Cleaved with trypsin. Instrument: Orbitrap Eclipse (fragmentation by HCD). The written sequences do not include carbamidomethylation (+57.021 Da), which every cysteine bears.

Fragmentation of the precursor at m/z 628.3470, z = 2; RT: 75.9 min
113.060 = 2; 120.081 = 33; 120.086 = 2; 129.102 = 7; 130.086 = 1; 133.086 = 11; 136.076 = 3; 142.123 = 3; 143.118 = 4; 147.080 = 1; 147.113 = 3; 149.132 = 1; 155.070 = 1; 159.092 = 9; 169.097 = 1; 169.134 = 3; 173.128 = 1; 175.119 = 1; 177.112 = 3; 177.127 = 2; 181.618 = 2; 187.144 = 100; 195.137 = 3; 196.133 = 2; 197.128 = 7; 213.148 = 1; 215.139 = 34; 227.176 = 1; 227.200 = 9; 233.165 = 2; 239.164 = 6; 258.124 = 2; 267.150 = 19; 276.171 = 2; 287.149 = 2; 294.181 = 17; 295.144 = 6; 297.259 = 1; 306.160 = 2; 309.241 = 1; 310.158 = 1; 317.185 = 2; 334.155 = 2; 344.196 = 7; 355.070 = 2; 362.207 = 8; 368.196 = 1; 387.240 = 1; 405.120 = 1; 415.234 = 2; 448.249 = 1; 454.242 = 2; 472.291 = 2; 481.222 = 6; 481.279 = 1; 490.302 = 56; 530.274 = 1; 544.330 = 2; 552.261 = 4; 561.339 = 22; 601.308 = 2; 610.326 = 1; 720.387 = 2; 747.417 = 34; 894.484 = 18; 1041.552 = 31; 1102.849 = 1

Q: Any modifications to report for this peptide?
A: The answer is no.

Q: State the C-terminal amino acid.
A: Lysine [K].

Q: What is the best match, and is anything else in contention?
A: TIFFWAPVFK 0.99

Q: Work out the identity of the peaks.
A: y1+ (147.113) | y2+ (294.181) | y4+ (490.302) | y5+ (561.339) | y6+ (747.417) | y7+ (894.484) | y8+ (1041.552) | b2+ (215.139) | b3+ (362.207) | y1-H2O+ (129.102) | y1-NH3+ (130.086) | y2-H2O+ (276.171) | y4-H2O+ (472.291) | b2-H2O+ (197.128) | b3-H2O+ (344.196) | a2+ (187.144) | int AP (169.097) | int WA (258.124) | int FF-CO (267.150) | int FF (295.144) | int FW-CO (306.160) | int FW (334.155) | int APVF (415.234) | int WAPV (454.242) | int FFW (481.222) | int FFWA (552.261) | imm. F (120.081) | imm. W (159.092)

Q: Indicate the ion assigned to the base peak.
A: m/z 187.144 is due to a2+, that is, the first 2 residues (TI), charge 1+, minus CO.

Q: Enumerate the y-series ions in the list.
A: y1, y2, y4, y5, y6, y7 and y8.

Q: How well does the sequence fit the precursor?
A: Since the calculated m/z is 628.3473, the error works out to -0.5 ppm.

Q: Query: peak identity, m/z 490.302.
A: The peak at m/z 490.302 is assigned to y4+, which represents the last 4 residues (PVFK), charge 1+.